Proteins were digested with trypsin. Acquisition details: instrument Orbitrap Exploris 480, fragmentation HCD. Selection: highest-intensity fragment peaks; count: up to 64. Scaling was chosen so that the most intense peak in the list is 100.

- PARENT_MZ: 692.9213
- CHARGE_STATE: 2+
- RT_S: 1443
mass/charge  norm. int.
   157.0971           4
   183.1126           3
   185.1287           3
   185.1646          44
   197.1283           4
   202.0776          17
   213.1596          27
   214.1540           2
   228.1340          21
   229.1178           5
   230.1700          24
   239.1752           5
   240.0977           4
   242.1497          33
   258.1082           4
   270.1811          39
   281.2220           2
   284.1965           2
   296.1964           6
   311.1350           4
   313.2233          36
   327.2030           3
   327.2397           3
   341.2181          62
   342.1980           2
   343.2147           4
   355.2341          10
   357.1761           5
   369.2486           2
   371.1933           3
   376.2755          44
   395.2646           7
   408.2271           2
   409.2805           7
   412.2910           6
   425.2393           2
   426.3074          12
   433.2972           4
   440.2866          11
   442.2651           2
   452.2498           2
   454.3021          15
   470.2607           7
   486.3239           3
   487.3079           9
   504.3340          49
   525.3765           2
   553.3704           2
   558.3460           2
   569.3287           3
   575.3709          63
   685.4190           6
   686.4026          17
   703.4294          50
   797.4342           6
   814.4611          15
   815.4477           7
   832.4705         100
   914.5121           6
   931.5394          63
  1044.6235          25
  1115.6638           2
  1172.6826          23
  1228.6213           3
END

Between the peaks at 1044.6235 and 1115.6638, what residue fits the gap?
The peaks are 71.0403 apart, matching alanine (A) with residue mass 71.0371.

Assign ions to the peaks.
376.28 y(1)
504.33 y(2)
575.37 y(3)
703.43 y(4)
832.47 y(5)
931.54 y(6)
1044.62 y(7)
1115.66 y(8)
1172.68 y(9)
213.16 b(2)
270.18 b(3)
341.22 b(4)
454.30 b(5)
553.37 b(6)
486.32 y(2)-H2O
487.31 y(2)-NH3
558.35 y(3)-NH3
685.42 y(4)-H2O
686.40 y(4)-NH3
814.46 y(5)-H2O
815.45 y(5)-NH3
408.23 y(5)-NH3++
914.51 y(6)-NH3
185.16 a(2)
313.22 a(4)
426.31 a(5)
525.38 a(6)
157.10 internal VG
185.13 internal AL
228.13 internal VGA
229.12 internal VE
240.10 internal EQ-H2O
242.15 internal GAL
258.11 internal EQ
284.20 internal ALV
357.18 internal VEQ
470.26 internal LVEQ
230.17 whole tag

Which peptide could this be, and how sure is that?
IVGALVEQAQK[TMT6plex] (confidence 99%)

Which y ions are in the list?
y1, y2, y3, y4, y5, y6, y7, y8 and y9.

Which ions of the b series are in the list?
b2, b3, b4, b5 and b6.

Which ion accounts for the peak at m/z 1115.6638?
m/z 1115.6638 is due to y(8), that is, the last 8 residues (ALVEQAQK), charge 1+.